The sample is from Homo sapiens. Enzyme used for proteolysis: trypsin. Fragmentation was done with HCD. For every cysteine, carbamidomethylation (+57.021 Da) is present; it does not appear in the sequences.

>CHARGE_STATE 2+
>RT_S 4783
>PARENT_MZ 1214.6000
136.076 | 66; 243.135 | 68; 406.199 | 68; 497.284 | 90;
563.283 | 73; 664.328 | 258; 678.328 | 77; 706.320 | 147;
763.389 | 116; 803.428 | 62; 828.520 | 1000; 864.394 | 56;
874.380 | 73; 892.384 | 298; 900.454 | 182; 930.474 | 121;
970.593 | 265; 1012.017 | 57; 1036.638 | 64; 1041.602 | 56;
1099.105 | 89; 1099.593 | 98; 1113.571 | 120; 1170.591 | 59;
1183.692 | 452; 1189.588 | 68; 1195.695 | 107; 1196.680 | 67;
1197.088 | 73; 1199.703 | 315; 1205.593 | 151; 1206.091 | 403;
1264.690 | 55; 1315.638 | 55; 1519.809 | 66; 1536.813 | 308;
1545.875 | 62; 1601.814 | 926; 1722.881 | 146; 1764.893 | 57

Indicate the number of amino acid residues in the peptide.
Its length is 21 residues.

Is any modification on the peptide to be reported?
Nope.

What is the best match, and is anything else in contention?
ELYYHGEPLNVNVHVTNNSTK
Confidence: confident
Close rivals: none

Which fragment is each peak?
{"136.08": "immonium Y", "243.14": "b2", "406.20": "b3", "563.28": "y5", "664.33": "y6", "678.33": "a5", "706.32": "b5", "763.39": "y7", "864.39": "a7", "874.38": "b7-18", "892.38": "b7", "900.45": "y8", "930.47": "y17^2", "1012.02": "y18^2", "1113.57": "y10", "1205.59": "precursor-18^2", "1206.09": "precursor-17^2", "1315.64": "b11", "1519.81": "y14-17", "1536.81": "y14", "1722.88": "y16", "1764.89": "b15"}

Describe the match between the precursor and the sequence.
That is an error of +1.5 ppm, since the calculated m/z is 1214.5982.

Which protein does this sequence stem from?
Beta-arrestin-2 (ARRB2, P32121), residues 207 to 227.

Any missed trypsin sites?
None were missed.